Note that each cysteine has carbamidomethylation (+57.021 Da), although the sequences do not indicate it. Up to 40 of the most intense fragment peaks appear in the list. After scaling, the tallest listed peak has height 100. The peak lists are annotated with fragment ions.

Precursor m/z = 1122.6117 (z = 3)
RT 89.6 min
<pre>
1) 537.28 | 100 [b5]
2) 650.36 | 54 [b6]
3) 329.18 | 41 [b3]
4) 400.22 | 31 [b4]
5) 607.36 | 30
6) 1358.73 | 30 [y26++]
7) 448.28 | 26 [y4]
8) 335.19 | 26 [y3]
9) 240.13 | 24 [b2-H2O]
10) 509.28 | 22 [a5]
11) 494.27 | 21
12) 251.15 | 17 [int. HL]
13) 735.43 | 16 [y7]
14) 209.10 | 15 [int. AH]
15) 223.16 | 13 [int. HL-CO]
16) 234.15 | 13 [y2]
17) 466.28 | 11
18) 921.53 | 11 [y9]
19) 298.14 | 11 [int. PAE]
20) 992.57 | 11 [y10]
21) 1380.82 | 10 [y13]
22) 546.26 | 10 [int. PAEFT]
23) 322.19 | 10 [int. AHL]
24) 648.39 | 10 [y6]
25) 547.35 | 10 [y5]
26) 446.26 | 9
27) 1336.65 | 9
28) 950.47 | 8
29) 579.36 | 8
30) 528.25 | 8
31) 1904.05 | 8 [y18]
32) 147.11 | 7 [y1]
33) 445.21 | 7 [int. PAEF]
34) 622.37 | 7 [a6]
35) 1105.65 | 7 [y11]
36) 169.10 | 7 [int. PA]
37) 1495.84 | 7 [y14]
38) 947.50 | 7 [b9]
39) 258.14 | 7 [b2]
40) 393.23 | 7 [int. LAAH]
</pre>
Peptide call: (+43.01)-TLAAHLPAEFTPAVHASLDKFLASVSTVLTSK
Posterior probability: 99%
Other possibilities: nothing close
PTMs: carbamylation on the N-terminus | Error: +3.0 ppm | Intensity explained: 85% | Bond coverage: 19 of 31 | Protein's organism: Homo sapiens | Order taken from the database: T1-L2, P7-E9, F10-V14, H15-L18, K20-F21, S24-V25

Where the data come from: Sample: Homo sapiens. Recorded for this sample: clinical group: histologically normal; time: fetal; material: liver; extract: basic reversed-phase peptide fractionation; method: basic reversed-phase fractionation, LTQ Orbitrap Elite; fraction: 04. Precursors were fragmented using HCD.